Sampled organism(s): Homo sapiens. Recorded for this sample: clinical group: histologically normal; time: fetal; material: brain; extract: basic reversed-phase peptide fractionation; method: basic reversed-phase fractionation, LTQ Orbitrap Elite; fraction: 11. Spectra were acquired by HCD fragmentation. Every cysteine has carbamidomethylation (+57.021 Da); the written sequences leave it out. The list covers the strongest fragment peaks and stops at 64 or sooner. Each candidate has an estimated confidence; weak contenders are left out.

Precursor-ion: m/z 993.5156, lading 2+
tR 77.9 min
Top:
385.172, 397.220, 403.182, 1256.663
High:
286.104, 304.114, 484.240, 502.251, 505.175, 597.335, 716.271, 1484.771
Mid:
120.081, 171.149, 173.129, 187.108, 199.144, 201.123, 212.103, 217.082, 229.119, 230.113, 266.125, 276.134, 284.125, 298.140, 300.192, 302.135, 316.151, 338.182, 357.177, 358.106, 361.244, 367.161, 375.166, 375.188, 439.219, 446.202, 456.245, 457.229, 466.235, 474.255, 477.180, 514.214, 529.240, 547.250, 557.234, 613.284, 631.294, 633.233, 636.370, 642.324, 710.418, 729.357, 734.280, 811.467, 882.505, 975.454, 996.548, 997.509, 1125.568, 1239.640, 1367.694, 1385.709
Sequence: VSDTVVEPYNATLSIHQL 0.99
PTMs: none | Calculated monoisotopic mass: 1985.0106 Da | Cleavages seen: 12 of 17 | Protein's organism: Homo sapiens
Peak assignments: y3 +HQL 397.22 | y5 +SI 597.34 | y6 +L 710.42 | y7 +T 811.47 | y8 +A 882.51 | y9 +N 996.55 | y11 +PY 1256.66 | y12 +E 1385.71 | y13 +V 1484.77 | b2 +VS 187.11 | b3 +D 302.14 | b4 +T 403.18 | b5 +V 502.25 | y11-NH3 1239.64 | y12-H2O 1367.69 | b3-H2O 284.13 | b4-H2O 385.17 | b5-H2O 484.24 | a4 375.19 | a5 474.26 | int. VV-CO 171.15 | int. TV-CO 173.13 | int. VV 199.14 | int. TV 201.12 | int. DT 217.08 | int. VE 229.12 | int. HQ 266.13 | int. SDT-H2O 286.10 | int. DTV-H2O 298.14 | int. TVV 300.19 | int. SDT 304.11 | int. DTV 316.15 | int. SIH 338.18 | int. PYN 375.17 | int. PYNA 446.20 | int. PYNAT 547.25